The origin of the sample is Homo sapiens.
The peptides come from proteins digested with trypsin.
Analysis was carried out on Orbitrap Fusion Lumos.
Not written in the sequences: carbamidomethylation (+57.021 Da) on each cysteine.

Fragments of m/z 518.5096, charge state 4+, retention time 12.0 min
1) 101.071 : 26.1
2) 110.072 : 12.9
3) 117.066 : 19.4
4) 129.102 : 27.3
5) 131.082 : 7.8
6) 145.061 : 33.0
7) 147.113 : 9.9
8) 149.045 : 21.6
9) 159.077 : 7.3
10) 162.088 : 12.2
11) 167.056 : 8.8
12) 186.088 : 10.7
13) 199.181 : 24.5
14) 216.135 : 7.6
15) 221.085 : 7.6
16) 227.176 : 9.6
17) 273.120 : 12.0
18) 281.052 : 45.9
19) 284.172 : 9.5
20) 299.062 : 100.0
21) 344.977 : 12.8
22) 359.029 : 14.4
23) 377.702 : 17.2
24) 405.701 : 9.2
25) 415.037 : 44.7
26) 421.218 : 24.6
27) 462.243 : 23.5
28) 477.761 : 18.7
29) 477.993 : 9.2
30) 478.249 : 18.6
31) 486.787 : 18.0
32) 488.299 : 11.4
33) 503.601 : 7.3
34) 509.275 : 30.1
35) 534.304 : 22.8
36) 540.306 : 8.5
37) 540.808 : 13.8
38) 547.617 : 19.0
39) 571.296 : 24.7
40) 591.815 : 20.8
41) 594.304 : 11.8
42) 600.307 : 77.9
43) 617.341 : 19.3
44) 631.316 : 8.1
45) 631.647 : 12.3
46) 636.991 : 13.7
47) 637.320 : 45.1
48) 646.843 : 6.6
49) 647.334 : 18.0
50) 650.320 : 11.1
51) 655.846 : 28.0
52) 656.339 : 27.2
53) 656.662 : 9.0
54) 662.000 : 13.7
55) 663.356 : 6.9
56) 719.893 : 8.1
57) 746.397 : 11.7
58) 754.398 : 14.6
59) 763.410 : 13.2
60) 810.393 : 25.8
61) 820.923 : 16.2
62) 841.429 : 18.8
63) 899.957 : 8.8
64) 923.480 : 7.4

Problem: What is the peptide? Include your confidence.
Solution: {"SGQSADSKQDLLSHEQKGR": 0.99}

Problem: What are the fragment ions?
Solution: 101.071 is immonium Q | 110.072 is immonium H | 117.066 is a2 | 131.082 is int(SA-CO) | 145.061 is b2 | 159.077 is int(SA) | 186.088 is int(GQ) | 199.181 is int(LL-CO) | 216.135 is int(SK) | 227.176 is int(LL) | 273.120 is b3 | 377.702 is y6++ | 421.218 is y7++ | 477.761 is y8++ | 488.299 is y4 | 509.275 is y13+++ | 534.304 is y9++ | 547.617 is y14+++ | 571.296 is y15+++ | 591.815 is y10++ | 600.307 is y16+++ | 617.341 is y5 | 646.843 is y11-H2O++ | 647.334 is y11-NH3++ | 650.320 is b13-H2O++ | 655.846 is y11++ | 662.000 is y18+++ | 719.893 is y12++ | 754.398 is y6 | 763.410 is y13++ | 820.923 is y14++ | 841.429 is y7 | 899.957 is y16++

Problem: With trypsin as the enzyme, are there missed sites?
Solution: The enzyme failed to cut after K8 and K17, giving a count of 2.